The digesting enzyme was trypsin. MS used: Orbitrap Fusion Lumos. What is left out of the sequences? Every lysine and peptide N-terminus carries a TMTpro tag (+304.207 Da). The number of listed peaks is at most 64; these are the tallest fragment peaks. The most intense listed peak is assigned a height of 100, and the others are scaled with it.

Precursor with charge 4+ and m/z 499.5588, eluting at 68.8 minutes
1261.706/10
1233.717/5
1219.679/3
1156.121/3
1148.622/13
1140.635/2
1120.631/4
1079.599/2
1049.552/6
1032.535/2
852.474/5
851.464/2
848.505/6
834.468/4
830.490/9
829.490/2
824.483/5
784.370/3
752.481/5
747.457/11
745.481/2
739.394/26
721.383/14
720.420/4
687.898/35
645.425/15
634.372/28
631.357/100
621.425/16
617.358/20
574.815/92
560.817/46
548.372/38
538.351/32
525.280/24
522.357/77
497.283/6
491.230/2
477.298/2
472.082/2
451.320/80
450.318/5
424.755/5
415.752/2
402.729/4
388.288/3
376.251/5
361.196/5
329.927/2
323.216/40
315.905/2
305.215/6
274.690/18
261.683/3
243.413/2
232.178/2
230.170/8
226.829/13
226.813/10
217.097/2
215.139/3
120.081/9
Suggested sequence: LDRDTSGVLLVAK
Estimated confidence: 99%
Elemental formula: C76[13C]14H157N19[15N]4O26
Intensity explained: 52%
Backbone bonds with an ion: 7 of 12
Neutral mass: 1994.206 Da
Residues whose order the peaks leave open: L1-D4, T5-G7
Interpreted peaks:
- 261.683: y2²⁺
- 305.215: whole tag
- 402.729: b4²⁺
- 451.320: y1
- 522.357: y2
- 525.280: b7²⁺
- 574.815: b8²⁺
- 621.425: y3
- 631.357: b9²⁺
- 687.898: b10²⁺
- 1032.535: b7-NH3
- 1049.552: b7
- 1120.631: a8
- 1148.622: b8
- 1233.717: a9
- 1261.706: b9
Another precursor seems to contribute: SELITLSK [z=3] - y2 538.351, b3 634.372, b4 747.457, y4 752.481, b5 848.505